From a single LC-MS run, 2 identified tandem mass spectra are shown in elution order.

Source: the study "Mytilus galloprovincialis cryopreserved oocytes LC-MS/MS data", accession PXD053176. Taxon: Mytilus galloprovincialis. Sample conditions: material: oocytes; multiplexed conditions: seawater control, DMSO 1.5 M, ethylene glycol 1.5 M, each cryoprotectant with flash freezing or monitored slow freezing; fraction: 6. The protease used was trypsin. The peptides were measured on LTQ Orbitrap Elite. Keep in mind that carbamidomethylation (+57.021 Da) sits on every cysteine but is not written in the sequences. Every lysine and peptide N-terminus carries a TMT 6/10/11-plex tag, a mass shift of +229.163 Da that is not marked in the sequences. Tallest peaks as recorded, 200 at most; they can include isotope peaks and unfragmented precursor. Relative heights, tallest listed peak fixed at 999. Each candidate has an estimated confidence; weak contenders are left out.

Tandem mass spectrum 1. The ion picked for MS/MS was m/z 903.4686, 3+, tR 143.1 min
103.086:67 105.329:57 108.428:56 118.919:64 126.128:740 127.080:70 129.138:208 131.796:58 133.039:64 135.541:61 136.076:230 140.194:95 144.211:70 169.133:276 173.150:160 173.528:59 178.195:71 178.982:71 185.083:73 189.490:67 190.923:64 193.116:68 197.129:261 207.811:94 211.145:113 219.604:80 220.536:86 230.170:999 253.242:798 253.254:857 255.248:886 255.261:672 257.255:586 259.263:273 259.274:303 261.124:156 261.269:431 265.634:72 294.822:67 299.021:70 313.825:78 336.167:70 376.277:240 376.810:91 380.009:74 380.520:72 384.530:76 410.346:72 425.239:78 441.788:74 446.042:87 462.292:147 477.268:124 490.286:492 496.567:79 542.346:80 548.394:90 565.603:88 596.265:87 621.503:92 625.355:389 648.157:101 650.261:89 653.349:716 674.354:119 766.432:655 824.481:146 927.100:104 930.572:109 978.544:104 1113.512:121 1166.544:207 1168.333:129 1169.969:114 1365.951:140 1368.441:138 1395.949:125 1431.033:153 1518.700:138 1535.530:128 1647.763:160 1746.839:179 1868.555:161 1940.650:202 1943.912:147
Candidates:
1) PYYLPVVEATYDDEEYRK, 99%
Share of listed intensity explained: 34%
Protein match: Hemicentin (MGAL_10B047027, A0A8B6FU41)
Position in protein: 2738-2755
Matched peaks:
230.170: cleaved tag
126.128: tag reporter
653.349: b(3)
766.432: b(4)
490.286: b(2)
625.355: a(3)
376.277: y(1)
136.076: immonium Y
129.138: tag reporter
1166.544: y(7)-NH3
1746.839: y(12)
1647.763: y(11)
462.292: a(2)
824.481: y(4)
477.268: y(5)(2+)
425.239: internal-PVVE

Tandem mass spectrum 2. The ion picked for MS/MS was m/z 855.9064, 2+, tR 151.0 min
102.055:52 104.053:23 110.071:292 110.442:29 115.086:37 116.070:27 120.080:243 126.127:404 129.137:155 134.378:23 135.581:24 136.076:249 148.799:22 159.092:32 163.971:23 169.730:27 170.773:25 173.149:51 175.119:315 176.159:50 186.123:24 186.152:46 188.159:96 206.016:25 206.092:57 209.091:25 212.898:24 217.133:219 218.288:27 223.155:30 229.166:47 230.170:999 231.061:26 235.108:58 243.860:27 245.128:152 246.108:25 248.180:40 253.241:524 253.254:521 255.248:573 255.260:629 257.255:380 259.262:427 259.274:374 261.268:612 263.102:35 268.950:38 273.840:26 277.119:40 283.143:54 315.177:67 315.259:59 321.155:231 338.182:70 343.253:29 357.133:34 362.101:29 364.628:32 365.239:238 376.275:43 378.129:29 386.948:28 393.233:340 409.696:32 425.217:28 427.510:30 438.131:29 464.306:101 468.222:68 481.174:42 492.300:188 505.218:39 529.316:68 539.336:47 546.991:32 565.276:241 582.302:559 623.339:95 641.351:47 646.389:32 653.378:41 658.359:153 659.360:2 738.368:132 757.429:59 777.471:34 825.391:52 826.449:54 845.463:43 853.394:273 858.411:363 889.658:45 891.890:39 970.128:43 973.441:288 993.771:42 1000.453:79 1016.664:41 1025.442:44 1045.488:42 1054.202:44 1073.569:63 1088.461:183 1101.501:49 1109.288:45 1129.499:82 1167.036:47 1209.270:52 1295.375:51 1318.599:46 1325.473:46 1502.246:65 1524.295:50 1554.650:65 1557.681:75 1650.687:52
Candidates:
1) YVMN[Deamidated]DFEPFYR, 99%
Share of listed intensity explained: 43%
Protein match: Vitellogenin (MGAL_10B083961, A0A8B6F3S5)
Position in protein: 2149-2159
Matched peaks:
230.170: cleaved tag
582.302: y(4)
126.127: tag reporter
858.411: y(6)
393.233: b(1)
175.119: y(1)
973.441: y(7)
853.394: b(5)
136.076: immonium Y
120.080: immonium F
565.276: y(4)-NH3
365.239: a(1)
321.155: y(2)-NH3
492.300: b(2)
1088.461: y(8)
129.137: tag reporter
738.368: b(4)
464.306: a(2)
623.339: b(3)
1129.499: b(7)
1000.453: b(6)
338.182: y(2)
468.222: y(3)-NH3
102.055: immonium E
362.101: internal-MN[Deamidated]D
378.129: internal-N[Deamidated]DF
104.053: immonium M